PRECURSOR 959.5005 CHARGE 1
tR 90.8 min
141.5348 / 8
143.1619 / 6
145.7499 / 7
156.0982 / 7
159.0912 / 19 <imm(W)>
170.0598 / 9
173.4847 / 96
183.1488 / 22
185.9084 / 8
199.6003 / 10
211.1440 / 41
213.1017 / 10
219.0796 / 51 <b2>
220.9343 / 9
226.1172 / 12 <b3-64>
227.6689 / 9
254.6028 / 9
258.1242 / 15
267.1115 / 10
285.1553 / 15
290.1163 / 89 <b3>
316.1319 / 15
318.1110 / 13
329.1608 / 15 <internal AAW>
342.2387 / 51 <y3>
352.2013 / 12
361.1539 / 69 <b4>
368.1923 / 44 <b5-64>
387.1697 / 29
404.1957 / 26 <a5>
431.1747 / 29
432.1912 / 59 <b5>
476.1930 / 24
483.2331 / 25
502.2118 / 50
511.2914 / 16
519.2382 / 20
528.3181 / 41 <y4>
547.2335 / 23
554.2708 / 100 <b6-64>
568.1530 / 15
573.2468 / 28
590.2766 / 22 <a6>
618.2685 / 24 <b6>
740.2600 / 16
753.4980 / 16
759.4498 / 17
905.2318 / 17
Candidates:
* AM(ox)AAAWPLL | 0.99
Elemental formula: C45H70N10O11S
Mass error: -1.5 ppm
Explained intensity: 49%
Backbone bonds with an ion: 5 of 8
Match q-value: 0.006
Protein: Poliovirus receptor (PVR, P15151)
Protein's organism: Homo sapiens
Measured neutral mass: 958.493 Da
Residues whose order the peaks leave open: A1-M2, P7-L9

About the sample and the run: organism=Homo sapiens. Recorded for this sample: run type: fraction series; strain: SK-N-MC expressing HLA-A*02:01; material: cells; health: Ewing sarcoma; treatment: untreated; extract: HLA class I peptides (bb7.2 immunoprecipitation); fraction: 8. No protease was used to prepare these peptides. Note that the instrument was Orbitrap Fusion.